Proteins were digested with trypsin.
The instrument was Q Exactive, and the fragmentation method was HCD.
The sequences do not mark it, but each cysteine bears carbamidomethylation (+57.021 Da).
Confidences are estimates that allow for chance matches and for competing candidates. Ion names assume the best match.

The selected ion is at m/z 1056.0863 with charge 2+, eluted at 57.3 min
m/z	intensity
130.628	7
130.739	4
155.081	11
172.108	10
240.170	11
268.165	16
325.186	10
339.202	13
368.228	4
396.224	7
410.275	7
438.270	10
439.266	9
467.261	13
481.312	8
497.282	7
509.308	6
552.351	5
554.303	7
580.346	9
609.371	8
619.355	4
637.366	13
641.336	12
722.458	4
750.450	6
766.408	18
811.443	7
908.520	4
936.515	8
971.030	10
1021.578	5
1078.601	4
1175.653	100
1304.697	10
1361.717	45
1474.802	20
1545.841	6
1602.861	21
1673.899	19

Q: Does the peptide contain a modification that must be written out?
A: No, nothing to report.

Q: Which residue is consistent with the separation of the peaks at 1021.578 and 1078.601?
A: A difference of 57.023 is observed; it matches glycine (G), residue mass 57.021.

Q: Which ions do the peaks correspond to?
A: 497.282 is y5, 554.303 is y6, 641.336 is y7, 811.443 is y9, 1021.578 is y11, 1078.601 is y12, 1175.653 is y13, 1304.697 is y14, 1361.717 is y15, 1474.802 is y16, 1545.841 is y17, 1602.861 is y18, 1673.899 is y19, 971.030 is y22^2, 268.165 is b3, 325.186 is b4, 438.270 is b5, 509.308 is b6, 637.366 is b8, 750.450 is b9, 936.515 is b11, 619.355 is b8-18, 240.170 is a3, 410.275 is a5, 481.312 is a6, 609.371 is a8, 722.458 is a9, 908.520 is a11, 155.081 is int. PG, 339.202 is int. PGIA, 396.224 is int. PGIAG, 467.261 is int. PGIAGA

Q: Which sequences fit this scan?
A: GLPGIAGALGEPGPLGISGPPGAR
How sure: almost certain, 99%
Other possibilities: none

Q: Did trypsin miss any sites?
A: No.